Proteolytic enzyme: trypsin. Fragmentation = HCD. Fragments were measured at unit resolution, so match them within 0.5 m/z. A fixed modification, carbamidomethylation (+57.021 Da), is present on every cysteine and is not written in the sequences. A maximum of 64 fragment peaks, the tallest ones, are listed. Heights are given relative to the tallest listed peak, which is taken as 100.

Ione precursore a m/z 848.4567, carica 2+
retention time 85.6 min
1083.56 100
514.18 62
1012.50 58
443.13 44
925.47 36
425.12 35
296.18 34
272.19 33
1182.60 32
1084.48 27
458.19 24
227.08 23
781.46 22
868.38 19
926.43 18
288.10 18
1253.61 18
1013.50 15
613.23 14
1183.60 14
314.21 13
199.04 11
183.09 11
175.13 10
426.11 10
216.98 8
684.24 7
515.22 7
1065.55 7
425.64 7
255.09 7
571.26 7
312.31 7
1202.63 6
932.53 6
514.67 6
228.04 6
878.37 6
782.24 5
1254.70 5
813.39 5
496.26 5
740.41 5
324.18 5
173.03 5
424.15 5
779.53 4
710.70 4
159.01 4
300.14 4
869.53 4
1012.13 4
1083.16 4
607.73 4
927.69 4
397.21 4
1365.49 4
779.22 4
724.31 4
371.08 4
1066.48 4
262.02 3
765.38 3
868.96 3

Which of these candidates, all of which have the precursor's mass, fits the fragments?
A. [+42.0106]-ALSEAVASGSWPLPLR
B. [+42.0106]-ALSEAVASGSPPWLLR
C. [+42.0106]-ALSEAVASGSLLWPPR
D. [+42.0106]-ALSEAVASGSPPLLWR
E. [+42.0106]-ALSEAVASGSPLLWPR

E - [+42.0106]-ALSEAVASGSPLLWPR. Ion matches (b and y): 15 for A, 15 for B, 15 for C, 14 for D and 17 for E.

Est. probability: 99%
Fragment ions: 1083.56 y10 | 514.18 b5 | 1012.50 y9 | 443.13 b4 | 925.47 y8 | 425.12 b4-18 | 296.18 b3-18 | 272.19 y2 | 1182.60 y11 | 1084.48 y10 iso1 | 458.19 y3 | 227.08 b2 | 781.46 y6 | 868.38 y7 | 926.43 y8 iso1 | 1253.61 y12 | 1013.50 y9 iso1 | 613.23 b6 | 1183.60 y11 iso1 | 314.21 b3 | 199.04 a2 | 175.13 y1 | 1065.55 y10-18 | 255.09 y2-17 | 571.26 y4 | 1254.70 y12 iso1 | 496.26 b5-18 | 159.01 W immonium